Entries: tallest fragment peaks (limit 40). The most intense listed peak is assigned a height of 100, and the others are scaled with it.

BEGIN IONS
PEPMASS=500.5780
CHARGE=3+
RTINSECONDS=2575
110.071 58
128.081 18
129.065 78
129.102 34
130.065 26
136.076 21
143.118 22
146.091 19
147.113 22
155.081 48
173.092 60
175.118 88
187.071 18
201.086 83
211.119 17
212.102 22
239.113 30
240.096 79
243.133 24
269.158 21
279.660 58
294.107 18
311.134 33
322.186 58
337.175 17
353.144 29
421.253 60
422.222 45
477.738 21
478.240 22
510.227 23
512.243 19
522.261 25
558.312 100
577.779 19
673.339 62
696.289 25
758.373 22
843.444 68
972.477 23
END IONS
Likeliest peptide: QQAEAEGLDHVFR
Estimated probability: 0.99
Mods: none; Calculated monoisotopic mass: 1498.7165 Da; Matched intensity: 70%; Backbone bonds with an ion: 8 of 12; From protein: 3-isopropylmalate dehydratase large subunit (leuC, A0A0K2GK01); Taxon: Nitrospira moscoviensis; Measured neutral mass: 1498.712 Da
What each peak is:
mz,ion
110.07,immonium H
173.09,int AE-28
175.12,y1
187.07,int EG
201.09,int AE
239.11,b2-18
240.10,b2-17
279.66,y4(2+)
311.13,b3-17
322.19,y2
337.18,y5(2+)
421.25,y3
422.22,y7(2+)
477.74,y8-18(2+)
478.24,y8-18(2+) M+1
510.23,b5-18
522.26,y9(2+)
558.31,y4
577.78,y10-18(2+)
673.34,y5
696.29,b7-18
843.44,y7
972.48,y8

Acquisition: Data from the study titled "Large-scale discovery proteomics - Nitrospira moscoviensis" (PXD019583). The sample derives from Nitrospira moscoviensis. Recorded for this sample: run type: fraction series; strain: M-1; genome: NZ_CP011801.1; material: cells; medium: NOB mineral salts medium with nitrite; setting: membrane bioreactor, steady state; extract: soluble protein fraction, high pH reversed-phase fractionated; fraction: high pH fraction 2. Proteolysis was carried out with trypsin. The spectra were recorded on Q Exactive.